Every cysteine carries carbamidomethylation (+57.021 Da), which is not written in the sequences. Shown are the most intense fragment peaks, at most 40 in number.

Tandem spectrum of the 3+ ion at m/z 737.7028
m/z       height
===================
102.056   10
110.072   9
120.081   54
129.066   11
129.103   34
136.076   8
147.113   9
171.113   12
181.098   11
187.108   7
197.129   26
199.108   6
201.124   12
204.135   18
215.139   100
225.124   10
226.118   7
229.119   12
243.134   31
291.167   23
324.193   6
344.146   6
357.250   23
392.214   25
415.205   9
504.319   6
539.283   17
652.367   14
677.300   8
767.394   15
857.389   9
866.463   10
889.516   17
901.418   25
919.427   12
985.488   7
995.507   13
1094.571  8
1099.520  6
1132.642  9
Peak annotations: a2+ (215.139), F immonium (120.081), b2+ (243.134), b8-H2O+ (901.418), y4+ (392.214), y3+ (291.167), y2+ (204.135), y5+ (539.283), y7+ (767.394), y6+ (652.367), y9+ (995.507), int TV (201.124), int PT-CO (171.113), int VE (229.119), b8+ (919.427), int PT-H2O (181.098), b2-H2O+ (225.124), a1+ (102.056), y8+ (866.463), int SRGN (415.205), y10+ (1094.571), y2-NH3+ (187.108), b10-H2O+ (1099.520), int EVD (344.146), int PT (199.108)
Putative IDs:
- EIFDSRGNPTVEVDLFTSKG, probability 99%
Modifications: none
Calculated monoisotopic mass: 2210.0855 Da
Share of listed intensity explained: 71%
Cleavages seen: 11 of 19
From protein: Alpha-enolase (ENO1, P06733)
Residues: 10-29
Observed mass: 2210.087 Da
Residues the ladder does not order: E1-I2, F3-N8, P9-T10, K19-G20

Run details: Origin (species): Homo sapiens. Experimental condition: material: peripheral blood mononuclear cells; treatment: inflammatory stimulation; extract: cytoplasmic protein fraction; method: Q Exactive, shotgun LC-MS/MS. Fragmentation was done with HCD.